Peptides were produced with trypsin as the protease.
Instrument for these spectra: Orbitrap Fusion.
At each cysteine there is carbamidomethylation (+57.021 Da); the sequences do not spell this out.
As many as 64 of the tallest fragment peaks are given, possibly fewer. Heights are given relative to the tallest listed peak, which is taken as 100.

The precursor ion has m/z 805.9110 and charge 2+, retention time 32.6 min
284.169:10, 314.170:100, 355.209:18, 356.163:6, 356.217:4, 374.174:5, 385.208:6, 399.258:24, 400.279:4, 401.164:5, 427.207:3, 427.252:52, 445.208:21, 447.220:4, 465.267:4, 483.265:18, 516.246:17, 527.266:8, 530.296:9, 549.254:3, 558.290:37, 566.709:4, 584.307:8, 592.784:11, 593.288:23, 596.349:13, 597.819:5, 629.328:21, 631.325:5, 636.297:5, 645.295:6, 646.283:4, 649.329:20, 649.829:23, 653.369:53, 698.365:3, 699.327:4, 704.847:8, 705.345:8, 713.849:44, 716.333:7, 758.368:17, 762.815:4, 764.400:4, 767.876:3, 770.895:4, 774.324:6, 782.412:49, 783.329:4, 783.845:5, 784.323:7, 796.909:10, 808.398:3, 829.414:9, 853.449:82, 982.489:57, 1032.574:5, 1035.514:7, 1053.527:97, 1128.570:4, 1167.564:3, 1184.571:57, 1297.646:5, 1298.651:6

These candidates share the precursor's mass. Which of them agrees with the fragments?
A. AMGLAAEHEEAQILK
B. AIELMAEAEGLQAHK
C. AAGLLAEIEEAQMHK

Option: B; peptide: AIELMAEAEGLQAHK.

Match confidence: 99%
Fragment matches:
314.170	b3
1053.527	y10
853.449	y8
982.489	y9
1184.571	y11
653.369	y6
427.252	b4
782.412	y7
713.849	y13++
558.290	b5
399.258	a4
649.829	y12++ 13C
445.208	ELMA internal
629.328	b6
649.329	y12++
355.209	y3
483.265	y4
758.368	b7
596.349	y5
592.784	y11++
796.909	p-H2O++
284.169	y2
829.414	b8
530.296	a5
527.266	y10++
705.345	y13-NH3++
704.847	y13-H2O++
1035.514	y10-H2O
1298.651	y12 13C
356.163	ELM-H2O internal
1297.646	y12
401.164	AEAE internal
374.174	ELM internal
356.217	IEL internal
764.400	y7-H2O